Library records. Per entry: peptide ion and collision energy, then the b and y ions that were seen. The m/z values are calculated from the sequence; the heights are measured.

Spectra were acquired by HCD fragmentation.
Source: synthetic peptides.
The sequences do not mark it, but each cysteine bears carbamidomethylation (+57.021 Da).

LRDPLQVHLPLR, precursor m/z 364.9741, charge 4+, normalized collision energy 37
175.12 62 y1
193.11 21 b3(2+)
193.13 4 y3(2+)
241.64 1 b4(2+)
270.19 19 b2
288.20 12 y2
318.20 24 y5(2+)
367.74 2 y6(2+)
385.22 81 b3
385.26 100 y3
482.27 40 b4
498.34 69 y4
595.36 6 b5
635.40 51 y5
723.41 4 b6
734.47 7 y6
862.53 1 y7

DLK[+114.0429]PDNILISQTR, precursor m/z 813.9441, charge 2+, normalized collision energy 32
175.12 3 y1
471.26 39 b3
491.26 9 y4
604.34 4 y5
699.89 10 y11(2+)
717.43 8 y6
830.51 2 y7
944.55 8 y8
1059.58 3 y9
1156.63 100 y10

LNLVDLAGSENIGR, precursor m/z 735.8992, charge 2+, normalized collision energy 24
175.12 3 y1
228.13 55 b2
232.14 13 y2
341.22 60 b3
345.22 2 y3
440.29 16 b4
459.27 6 y4
555.31 15 b5
588.31 7 y5
622.34 6 y12(2+)
668.40 11 b6
675.34 15 y6
679.36 2 y13(2+)
732.36 100 y7
739.43 13 b7
796.46 3 b8
803.40 68 y8
883.49 1 b9
916.48 27 y9
1031.51 85 y10
1130.58 35 y11
1239.66 3 b12
1243.66 12 y12

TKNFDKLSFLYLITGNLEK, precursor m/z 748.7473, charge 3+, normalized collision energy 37
147.11 15 y1
276.16 19 y2
344.19 24 b3
389.24 17 y3
424.24 4 b7(2+)
467.75 4 b8(2+)
491.26 14 b4
503.28 11 y4
541.29 4 b9(2+)
560.30 42 y5
597.83 6 b10(2+)
606.29 9 b5
661.35 100 y6
679.36 5 b11(2+)
734.38 13 b6
774.44 75 y7
847.47 24 b7
887.52 48 y8
934.50 10 b8
1050.58 27 y9
1081.57 15 b9
1163.67 4 y10
1194.65 17 b10
1357.72 9 b11
1470.80 5 b12

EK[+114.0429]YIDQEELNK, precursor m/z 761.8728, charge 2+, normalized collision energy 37
147.11 38 y1
261.16 100 y2
372.19 47 b2
374.24 56 y3
503.28 43 y4
535.25 46 b3
632.33 27 y5
648.34 4 b4
760.38 32 y6
763.36 4 b5
875.41 87 y7
891.42 8 b6
988.49 56 y8
1151.56 63 y9